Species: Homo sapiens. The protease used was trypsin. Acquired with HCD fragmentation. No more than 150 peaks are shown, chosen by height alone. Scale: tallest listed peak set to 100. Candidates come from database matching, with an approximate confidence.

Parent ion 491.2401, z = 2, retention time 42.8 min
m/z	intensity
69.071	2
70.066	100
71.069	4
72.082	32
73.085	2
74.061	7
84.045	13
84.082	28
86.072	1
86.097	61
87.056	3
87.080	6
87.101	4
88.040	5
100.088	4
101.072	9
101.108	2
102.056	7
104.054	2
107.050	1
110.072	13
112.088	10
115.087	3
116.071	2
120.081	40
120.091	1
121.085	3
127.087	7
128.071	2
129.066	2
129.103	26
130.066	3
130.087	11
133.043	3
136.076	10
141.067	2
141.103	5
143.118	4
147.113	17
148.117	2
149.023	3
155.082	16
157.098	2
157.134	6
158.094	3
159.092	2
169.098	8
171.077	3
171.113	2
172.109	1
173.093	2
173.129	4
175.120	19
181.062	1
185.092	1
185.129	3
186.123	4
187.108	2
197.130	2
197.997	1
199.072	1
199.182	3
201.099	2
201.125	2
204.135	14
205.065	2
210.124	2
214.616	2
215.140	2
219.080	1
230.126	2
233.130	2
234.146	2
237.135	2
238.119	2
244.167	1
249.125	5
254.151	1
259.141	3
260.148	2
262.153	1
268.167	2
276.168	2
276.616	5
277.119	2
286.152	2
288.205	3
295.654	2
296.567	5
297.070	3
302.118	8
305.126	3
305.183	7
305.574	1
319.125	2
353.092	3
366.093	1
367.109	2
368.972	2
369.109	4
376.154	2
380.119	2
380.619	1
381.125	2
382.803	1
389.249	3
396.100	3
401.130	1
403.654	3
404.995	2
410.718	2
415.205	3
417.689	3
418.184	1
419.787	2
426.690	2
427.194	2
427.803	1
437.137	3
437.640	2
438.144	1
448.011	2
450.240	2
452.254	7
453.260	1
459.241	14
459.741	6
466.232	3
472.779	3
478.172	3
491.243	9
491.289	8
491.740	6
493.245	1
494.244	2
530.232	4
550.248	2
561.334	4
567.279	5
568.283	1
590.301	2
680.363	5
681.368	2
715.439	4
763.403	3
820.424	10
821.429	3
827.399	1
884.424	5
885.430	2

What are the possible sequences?
PGM[+15.9949]LDFTGK
Est. probability: 99%

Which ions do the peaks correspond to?
70.066 = imm P; 86.097 = imm L/I; 120.081 = imm F; 84.082 = imm K-NH3; 129.103 = y1-H2O; 147.113 = y1; 155.082 = b2; 459.241 = precursor-CH4SO 2+; 204.135 = y2; 130.087 = y1-NH3; 820.424 = y8-CH4SO; 491.243 = precursor 2+; 302.118 = b3; 74.061 = imm T; 305.183 = y3; 452.254 = y4; 127.087 = a2; 459.741 = precursor-CH4SO 2+ iso1; 491.740 = precursor 2+ iso1; 249.125 = FT internal; 884.424 = y8; 680.363 = y6; 567.279 = y5; 88.040 = imm D; 186.123 = y2-H2O; 530.232 = b5; 71.069 = imm P iso1; 87.101 = imm L/I iso1; 466.232 = b5-CH4SO; 821.429 = y8-CH4SO iso1; 763.403 = y7-CH4SO; 415.205 = b4; 121.085 = imm F iso1; 205.065 = GM[+15.9949] internal; 101.108 = imm K; 187.108 = y2-NH3; 885.430 = y8 iso1; 238.119 = b3-CH4SO; 550.248 = y5-NH3; 376.154 = M[+15.9949]LD internal; 104.054 = imm M; 681.368 = y6 iso1; 148.117 = y1 iso1; 827.399 = y7; 453.260 = y4 iso1; 568.283 = y5 iso1